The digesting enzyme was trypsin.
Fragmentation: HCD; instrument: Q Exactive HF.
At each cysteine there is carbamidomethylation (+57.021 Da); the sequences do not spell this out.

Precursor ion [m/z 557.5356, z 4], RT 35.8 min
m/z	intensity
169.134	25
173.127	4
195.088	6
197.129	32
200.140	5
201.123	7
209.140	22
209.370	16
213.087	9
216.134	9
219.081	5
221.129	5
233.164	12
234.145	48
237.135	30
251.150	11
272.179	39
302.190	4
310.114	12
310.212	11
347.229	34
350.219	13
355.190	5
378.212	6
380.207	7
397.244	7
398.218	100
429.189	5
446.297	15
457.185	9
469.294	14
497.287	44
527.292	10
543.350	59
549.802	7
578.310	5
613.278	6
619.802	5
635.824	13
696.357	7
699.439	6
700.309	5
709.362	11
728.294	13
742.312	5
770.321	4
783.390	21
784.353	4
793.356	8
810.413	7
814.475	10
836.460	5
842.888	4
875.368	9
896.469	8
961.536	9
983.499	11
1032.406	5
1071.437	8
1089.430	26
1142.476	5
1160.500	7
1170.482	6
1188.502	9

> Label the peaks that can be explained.
mz,ion
398.218,b3
543.350,y5
234.145,y2
497.287,b4
272.179,y5(2+)
347.229,y3
197.129,internal-VP
237.135,internal-HV
169.134,internal-VP-CO
209.140,internal-HV-CO
446.297,y4
469.294,a4
350.219,internal-LHV
635.824,y12(2+)
310.114,internal-DGH
233.164,a2
709.362,b6
251.150,internal-LH
310.212,internal-PVI
216.134,y2-H2O
213.087,internal-PD
961.536,y9
457.185,internal-FDGH
793.356,b14(2+)
380.207,b3-H2O
201.123,internal-IS
549.802,y10(2+)
397.244,internal-PVIS
810.413,b7
699.439,y7
195.088,internal-GH
355.190,b6(2+)
578.310,y11(2+)
784.353,b14-H2O(2+)
173.127,internal-IS-CO
842.888,b15(2+)

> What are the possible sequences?
FLHVPDTFDGHFDGVPVISK, probability 99%

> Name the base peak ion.
At m/z 398.218: b3, corresponding to the first 3 residues (FLH), charge 1+.